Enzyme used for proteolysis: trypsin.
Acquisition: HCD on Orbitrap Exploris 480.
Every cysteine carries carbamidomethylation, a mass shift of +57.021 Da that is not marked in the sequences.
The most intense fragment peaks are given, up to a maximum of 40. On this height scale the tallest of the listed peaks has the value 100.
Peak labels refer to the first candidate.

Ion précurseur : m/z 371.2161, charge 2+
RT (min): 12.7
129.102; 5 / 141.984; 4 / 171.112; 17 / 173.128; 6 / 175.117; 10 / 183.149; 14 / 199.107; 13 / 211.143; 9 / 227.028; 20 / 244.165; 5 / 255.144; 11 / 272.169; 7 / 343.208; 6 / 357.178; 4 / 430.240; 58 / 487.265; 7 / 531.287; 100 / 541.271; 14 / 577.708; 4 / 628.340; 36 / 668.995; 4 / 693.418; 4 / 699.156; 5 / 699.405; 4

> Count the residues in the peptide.
A total of 7 residues.

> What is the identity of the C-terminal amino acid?
R (arginine).

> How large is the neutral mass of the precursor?
740.418 Da = 2 × (m/z − 1.00728).

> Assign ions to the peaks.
{"y1": 175.117, "y2": 272.169, "y3": 343.208, "y4": 430.240, "y5": 531.287, "y6": 628.340, "b2": 211.143, "y2-17": 255.144, "a2": 183.149, "int PT-28": 171.112, "int PT": 199.107, "int PTSA": 357.178}

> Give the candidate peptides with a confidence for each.
LPTSAPR, very high

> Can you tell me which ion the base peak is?
The ion y5 accounts for m/z 531.287: the last 5 residues (TSAPR), charge 1+.

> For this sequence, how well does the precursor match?
Error -0.6 ppm vs. calculated m/z 371.2163.

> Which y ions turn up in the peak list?
y1, y2, y3, y4, y5 and y6.